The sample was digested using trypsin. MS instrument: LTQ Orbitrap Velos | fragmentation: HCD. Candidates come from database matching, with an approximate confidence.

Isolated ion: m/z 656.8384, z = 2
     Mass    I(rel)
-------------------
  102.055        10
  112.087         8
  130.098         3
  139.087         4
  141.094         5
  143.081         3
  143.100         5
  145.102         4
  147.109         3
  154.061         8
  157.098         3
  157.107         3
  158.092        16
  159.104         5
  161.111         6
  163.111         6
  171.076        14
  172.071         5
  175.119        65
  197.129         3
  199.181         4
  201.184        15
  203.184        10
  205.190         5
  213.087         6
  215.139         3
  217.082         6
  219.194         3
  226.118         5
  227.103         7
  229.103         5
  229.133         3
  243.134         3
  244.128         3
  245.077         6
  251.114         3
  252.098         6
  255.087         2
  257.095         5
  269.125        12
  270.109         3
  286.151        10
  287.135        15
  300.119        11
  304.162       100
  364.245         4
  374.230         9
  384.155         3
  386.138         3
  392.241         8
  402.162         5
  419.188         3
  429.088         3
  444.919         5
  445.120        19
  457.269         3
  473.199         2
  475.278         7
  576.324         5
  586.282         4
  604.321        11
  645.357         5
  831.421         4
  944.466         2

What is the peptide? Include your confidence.
[iTRAQ8plex]-SM[Oxidation]ELLDER [99%]

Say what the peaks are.
ion	m/z
imm E	102.06
imm R-NH3	112.09
y1-H2O	157.11
y1-NH3	158.09
y1	175.12
int EL-CO	215.14
int DE-CO	217.08
int EL	243.13
int DE	245.08
y2-H2O	286.15
y2-NH3	287.14
y2	304.16
b1	392.24
y3-NH3	402.16
y3	419.19
b2-CH4SO	475.28
b3-CH4SO	604.32
y5	645.36

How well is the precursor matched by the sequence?
Calculation gives m/z 656.8396, hence an error of -1.9 ppm.

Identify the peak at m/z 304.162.
m/z 304.162 is y2: the last 2 residues (ER), charge 1+.

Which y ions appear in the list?
y1, y2, y3 and y5.

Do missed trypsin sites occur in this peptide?
The peptide contains none.